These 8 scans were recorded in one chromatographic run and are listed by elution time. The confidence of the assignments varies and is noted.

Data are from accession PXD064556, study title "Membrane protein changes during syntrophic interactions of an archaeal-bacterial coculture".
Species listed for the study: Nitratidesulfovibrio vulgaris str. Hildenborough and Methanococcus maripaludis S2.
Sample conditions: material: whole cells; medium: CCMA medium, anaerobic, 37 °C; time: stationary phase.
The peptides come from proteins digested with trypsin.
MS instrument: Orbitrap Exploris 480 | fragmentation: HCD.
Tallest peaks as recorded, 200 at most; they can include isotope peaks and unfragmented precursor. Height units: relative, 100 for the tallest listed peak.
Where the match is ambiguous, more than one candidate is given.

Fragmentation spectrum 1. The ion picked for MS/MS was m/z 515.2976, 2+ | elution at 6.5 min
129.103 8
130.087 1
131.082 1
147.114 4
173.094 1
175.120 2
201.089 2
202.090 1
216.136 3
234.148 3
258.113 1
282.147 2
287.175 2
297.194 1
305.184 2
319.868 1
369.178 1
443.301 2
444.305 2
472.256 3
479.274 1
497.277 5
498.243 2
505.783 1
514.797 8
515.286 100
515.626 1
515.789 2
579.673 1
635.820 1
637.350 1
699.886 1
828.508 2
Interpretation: not identified
Observed mass: 1028.581 Da

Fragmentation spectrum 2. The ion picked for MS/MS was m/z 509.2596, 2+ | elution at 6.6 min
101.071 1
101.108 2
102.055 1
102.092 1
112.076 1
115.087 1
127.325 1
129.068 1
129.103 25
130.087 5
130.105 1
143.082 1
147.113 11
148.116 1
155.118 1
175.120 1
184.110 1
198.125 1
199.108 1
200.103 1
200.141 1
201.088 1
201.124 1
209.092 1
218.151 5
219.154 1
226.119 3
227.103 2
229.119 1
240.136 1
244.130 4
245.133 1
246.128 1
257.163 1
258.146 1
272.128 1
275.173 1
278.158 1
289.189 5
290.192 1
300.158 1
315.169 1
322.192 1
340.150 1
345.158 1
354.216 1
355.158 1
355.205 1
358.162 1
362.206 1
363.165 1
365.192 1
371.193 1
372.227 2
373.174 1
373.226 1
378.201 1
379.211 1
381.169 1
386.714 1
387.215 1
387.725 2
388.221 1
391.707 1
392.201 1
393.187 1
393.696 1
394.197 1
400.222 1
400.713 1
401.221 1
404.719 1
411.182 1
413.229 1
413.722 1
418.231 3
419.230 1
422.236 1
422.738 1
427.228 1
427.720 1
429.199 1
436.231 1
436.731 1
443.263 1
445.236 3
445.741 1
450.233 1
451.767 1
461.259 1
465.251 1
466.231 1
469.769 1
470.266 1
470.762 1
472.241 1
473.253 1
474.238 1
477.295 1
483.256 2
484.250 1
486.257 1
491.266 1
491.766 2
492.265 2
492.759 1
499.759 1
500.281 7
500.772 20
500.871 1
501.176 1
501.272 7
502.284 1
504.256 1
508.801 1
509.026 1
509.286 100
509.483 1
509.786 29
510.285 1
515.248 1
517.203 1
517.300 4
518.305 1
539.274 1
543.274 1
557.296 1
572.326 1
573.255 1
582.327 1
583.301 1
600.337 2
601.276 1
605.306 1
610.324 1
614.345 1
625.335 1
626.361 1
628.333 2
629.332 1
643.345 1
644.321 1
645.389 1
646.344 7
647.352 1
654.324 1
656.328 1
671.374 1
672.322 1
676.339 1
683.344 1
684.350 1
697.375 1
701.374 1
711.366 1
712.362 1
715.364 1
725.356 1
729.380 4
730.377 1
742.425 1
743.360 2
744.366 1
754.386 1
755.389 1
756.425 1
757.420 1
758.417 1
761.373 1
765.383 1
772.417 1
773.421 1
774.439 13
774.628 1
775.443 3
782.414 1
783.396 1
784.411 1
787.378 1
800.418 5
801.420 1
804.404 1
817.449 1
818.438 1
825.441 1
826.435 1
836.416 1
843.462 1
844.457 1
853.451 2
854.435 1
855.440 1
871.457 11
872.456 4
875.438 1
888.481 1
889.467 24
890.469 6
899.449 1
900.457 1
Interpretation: AAAQATSGQGR (0.30)
Observed mass: 1016.505 Da
Peaks accounted for: 676.339 [y7]; 605.306 [y6]; 101.071 [imm Q]; 143.082 [b2]; 175.120 [y1]; 504.256 [y5]; 115.087 [a2]; 804.404 [y8]; 875.438 [y9]; 393.696 [y8-18(2+)]; 787.378 [y8-17]

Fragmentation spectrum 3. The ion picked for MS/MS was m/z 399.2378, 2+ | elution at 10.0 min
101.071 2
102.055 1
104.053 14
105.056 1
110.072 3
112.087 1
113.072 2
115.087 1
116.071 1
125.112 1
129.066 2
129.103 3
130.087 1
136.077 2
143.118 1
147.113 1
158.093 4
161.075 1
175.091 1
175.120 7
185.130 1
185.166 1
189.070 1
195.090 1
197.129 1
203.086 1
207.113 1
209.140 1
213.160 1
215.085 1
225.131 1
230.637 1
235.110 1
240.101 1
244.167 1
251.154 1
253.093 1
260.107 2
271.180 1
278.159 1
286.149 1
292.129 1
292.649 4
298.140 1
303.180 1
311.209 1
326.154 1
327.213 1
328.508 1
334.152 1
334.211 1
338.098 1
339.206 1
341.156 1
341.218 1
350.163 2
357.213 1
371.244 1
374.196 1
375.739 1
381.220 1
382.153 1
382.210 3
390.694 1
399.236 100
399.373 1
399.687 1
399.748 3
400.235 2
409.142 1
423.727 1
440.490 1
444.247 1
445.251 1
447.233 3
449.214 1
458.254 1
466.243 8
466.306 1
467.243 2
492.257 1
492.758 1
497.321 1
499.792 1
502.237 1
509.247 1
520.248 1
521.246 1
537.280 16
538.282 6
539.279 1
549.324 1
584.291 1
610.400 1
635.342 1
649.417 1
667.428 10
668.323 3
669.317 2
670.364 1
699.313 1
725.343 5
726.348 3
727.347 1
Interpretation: unknown
Observed mass: 796.461 Da
Part of the spectrum fits: AGMAYQR/2 at m/z 398.69, with 129.066 [b2]; 175.120 [y1]; 260.107 [b3]; 303.180 [y2]; 466.243 [y3]; 537.280 [y4]; 668.323 [y5]; 725.343 [y6]

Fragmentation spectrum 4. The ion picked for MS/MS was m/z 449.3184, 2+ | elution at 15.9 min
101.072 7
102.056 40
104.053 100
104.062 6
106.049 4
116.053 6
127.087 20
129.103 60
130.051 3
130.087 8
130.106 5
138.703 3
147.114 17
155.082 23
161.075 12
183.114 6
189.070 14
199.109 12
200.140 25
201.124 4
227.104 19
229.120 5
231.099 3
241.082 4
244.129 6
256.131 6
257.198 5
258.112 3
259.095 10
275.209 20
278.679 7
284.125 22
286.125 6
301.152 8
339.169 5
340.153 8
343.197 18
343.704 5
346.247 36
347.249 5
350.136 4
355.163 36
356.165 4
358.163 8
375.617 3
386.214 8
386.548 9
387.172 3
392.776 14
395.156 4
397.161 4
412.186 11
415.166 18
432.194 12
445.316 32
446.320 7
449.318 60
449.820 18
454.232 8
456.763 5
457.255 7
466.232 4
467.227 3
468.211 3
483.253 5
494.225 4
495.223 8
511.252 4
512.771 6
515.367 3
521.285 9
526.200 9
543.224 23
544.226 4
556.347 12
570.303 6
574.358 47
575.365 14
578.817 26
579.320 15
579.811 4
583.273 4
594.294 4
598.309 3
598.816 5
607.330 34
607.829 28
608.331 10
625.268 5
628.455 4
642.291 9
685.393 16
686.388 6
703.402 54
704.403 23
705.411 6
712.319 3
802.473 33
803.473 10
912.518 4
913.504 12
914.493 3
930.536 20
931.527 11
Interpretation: unknown
Observed mass: 896.622 Da
Part of the spectrum fits: MGPEQVEEVAKK/3 at m/z 448.90, with 147.114 [y1]; 189.070 [b2]; 275.209 [y2]; 346.247 [y3]; 415.166 [b4]; 445.316 [y4]; 543.224 [b5]; 574.358 [y5]; 642.291 [b6]; 703.402 [y6]

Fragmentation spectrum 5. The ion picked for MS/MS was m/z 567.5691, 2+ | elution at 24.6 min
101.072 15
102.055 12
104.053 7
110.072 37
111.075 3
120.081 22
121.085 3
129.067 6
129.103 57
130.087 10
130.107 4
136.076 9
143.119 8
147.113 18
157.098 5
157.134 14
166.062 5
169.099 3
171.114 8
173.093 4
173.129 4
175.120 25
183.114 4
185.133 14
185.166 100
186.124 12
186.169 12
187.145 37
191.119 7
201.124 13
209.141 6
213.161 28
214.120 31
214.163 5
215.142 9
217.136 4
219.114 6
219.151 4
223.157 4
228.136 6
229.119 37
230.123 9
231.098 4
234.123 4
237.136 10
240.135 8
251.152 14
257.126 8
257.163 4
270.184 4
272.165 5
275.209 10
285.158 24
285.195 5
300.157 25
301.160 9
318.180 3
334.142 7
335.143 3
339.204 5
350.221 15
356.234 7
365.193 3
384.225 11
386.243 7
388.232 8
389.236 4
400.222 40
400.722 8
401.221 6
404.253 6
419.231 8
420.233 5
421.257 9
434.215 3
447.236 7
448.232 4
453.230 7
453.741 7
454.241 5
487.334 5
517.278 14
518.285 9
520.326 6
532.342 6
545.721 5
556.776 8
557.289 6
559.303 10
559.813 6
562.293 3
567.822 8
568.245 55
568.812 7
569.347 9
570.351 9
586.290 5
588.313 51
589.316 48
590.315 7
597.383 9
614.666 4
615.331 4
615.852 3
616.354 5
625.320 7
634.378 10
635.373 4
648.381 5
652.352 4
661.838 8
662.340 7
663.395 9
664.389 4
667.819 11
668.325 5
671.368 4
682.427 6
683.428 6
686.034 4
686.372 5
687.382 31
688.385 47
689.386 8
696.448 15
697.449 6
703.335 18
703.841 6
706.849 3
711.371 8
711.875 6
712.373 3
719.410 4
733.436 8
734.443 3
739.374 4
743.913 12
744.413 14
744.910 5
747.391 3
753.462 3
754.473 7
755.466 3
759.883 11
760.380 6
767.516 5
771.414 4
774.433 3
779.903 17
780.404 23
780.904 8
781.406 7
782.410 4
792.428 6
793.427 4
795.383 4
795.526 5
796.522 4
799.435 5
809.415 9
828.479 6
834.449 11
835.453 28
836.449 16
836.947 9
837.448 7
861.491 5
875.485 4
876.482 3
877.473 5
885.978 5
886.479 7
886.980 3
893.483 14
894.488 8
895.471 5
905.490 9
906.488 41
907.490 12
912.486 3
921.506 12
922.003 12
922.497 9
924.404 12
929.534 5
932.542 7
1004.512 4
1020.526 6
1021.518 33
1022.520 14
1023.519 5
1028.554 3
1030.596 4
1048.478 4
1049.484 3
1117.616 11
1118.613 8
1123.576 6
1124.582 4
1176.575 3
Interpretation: not identified
Observed mass: 1133.124 Da

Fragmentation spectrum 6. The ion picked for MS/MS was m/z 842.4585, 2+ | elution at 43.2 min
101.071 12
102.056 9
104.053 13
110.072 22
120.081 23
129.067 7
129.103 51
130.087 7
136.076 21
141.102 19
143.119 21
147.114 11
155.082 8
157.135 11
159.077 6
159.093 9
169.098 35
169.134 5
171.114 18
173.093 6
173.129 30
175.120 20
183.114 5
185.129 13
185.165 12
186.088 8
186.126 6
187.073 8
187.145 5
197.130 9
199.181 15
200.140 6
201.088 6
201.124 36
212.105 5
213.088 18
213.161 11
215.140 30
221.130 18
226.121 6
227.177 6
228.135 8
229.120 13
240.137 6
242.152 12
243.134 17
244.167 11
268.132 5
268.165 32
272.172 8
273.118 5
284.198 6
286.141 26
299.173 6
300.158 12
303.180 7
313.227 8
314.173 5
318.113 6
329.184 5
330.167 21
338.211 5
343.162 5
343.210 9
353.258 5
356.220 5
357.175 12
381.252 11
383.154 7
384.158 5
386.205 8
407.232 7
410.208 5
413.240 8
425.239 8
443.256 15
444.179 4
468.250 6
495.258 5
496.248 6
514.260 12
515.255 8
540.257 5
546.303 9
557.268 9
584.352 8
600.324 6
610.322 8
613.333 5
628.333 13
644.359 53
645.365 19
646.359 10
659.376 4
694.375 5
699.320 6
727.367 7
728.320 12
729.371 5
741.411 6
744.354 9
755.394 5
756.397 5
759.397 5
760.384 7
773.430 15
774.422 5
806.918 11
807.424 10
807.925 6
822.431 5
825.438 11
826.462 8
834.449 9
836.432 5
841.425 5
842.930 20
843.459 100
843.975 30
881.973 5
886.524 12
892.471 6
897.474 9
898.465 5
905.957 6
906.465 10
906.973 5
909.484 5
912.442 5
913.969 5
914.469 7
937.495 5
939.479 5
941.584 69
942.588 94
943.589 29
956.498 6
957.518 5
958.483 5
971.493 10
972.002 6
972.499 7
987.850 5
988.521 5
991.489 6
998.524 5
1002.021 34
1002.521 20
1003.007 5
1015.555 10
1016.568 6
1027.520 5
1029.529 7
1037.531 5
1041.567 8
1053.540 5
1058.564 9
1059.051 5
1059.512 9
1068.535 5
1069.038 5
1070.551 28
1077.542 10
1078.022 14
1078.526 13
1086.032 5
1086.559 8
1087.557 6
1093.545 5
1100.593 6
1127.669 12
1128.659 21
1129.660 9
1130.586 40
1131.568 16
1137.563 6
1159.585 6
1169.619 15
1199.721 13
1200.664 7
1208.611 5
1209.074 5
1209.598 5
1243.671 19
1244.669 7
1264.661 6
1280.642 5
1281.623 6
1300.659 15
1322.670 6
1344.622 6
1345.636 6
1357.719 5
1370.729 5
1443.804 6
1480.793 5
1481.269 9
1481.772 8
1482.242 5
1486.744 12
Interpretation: GALDEAWPGLSVVTLR (0.50)
Observed mass: 1682.902 Da
Peaks accounted for: 941.584 [y9]; 175.120 [y1]; 242.152 [b3]; 101.071 [a2]; 357.175 [b4]; 1127.669 [y10]; 159.093 [imm W]; 102.056 [imm E]; 557.268 [b6]; 129.067 [b2]; 329.184 [a4]

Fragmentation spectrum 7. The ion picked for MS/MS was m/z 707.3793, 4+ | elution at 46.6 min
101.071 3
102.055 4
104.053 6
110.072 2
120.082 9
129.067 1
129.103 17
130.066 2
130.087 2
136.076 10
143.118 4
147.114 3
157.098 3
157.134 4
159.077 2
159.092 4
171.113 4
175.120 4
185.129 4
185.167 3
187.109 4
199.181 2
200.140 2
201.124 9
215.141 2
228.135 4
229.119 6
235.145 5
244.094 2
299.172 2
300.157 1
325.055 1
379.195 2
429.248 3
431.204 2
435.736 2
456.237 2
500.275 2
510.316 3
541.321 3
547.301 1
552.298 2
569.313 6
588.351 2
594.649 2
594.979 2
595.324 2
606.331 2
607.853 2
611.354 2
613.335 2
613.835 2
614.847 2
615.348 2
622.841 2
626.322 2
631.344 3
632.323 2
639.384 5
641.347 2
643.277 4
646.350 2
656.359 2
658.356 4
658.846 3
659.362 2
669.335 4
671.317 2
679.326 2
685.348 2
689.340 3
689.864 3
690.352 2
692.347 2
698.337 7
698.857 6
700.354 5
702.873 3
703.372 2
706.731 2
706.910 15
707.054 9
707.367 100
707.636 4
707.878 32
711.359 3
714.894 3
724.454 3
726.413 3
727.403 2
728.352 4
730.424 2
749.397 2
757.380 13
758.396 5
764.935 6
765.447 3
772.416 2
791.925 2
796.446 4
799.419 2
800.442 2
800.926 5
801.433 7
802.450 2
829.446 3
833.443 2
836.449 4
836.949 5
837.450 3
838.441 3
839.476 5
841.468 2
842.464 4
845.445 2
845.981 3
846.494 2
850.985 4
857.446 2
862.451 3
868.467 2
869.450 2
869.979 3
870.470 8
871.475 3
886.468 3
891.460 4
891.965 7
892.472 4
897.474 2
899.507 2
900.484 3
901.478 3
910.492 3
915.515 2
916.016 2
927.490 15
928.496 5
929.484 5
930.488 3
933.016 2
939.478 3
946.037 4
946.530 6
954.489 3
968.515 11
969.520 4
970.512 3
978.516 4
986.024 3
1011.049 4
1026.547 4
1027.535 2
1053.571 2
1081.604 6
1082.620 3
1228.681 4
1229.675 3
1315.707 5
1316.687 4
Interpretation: unknown
Observed mass: 2825.488 Da

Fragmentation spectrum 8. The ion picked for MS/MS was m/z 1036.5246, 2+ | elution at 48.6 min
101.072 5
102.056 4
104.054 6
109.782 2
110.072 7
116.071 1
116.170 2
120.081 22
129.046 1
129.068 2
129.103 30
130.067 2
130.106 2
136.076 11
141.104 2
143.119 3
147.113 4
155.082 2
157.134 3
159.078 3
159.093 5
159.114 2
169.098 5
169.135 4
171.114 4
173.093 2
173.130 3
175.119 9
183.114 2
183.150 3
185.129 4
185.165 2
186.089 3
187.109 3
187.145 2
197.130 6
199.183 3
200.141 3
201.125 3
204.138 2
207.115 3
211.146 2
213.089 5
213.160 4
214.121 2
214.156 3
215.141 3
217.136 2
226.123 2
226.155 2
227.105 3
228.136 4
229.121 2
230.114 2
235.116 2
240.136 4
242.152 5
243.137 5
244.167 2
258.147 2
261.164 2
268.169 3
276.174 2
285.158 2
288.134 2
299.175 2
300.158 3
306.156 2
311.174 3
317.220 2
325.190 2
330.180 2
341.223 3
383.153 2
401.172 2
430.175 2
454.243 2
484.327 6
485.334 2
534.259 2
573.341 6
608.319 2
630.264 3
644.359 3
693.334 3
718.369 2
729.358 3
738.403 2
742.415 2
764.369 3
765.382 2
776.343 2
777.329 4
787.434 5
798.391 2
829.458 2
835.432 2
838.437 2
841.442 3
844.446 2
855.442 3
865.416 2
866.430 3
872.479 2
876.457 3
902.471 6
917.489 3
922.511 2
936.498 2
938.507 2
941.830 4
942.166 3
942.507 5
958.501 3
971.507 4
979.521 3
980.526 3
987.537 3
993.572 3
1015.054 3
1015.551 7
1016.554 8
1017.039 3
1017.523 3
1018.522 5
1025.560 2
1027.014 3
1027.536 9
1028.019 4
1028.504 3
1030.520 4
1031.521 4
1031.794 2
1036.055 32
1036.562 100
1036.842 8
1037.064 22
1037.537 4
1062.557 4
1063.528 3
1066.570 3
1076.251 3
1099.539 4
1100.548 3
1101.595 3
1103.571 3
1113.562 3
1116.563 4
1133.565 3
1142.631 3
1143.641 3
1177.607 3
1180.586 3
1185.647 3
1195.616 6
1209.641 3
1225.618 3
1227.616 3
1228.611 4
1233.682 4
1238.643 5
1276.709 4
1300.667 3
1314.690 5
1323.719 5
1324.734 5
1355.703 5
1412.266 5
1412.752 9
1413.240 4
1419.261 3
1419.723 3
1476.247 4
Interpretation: unidentified
Observed mass: 2071.035 Da